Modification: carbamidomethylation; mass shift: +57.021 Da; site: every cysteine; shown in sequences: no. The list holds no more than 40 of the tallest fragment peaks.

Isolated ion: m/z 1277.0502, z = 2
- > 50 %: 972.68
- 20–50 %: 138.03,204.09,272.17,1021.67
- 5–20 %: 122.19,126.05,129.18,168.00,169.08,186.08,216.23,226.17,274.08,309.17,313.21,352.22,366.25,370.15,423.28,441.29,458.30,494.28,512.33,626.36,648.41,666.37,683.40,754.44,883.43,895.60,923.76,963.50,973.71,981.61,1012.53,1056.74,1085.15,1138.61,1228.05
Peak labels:
272.17 → y2 +PR
458.30 → y4 +GE
626.36 → y6 +PA
683.40 → y7 +G
754.44 → y8 +A
883.43 → y9 +E
1012.53 → y10 +E
1021.67 → y21++
129.18 → b2 +GA
1138.61 → y12-H3PO4
895.60 → y19-H3PO4++
972.68 → y21-H3PO4++
1056.74 → y23-H3PO4++
1085.15 → y24-H3PO4++
423.28 → b6-H2O
494.28 → b7-H2O
648.41 → b9-H2O
Match: GAASGPAPGPGPAEEAGS[Phospho]EEAGPAGEPR 0.95
Elemental formula: C102H158N31O44P
Calculated mass: 2552.0817 Da
Precursor mass error: +1.6 ppm
Intensity explained: 55%
Backbone bonds with an ion: 9 of 27
Protein: Potassium/sodium hyperpolarization-activated cyclic nucleotide-gated channel 2 (HCN2, Q9UL51)
Protein positions: 129-156
Neutral mass: 2552.086 Da
Residues whose order the peaks leave open: G1-A2, A3-A7, P8-S18, P23-A24, G25-E26, P27-R28

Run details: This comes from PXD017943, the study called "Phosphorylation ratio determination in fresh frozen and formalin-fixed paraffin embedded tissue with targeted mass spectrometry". This sample is of Homo sapiens origin. Recorded on Orbitrap Fusion Lumos. Fragment masses are of low resolution, good to about 0.5 m/z.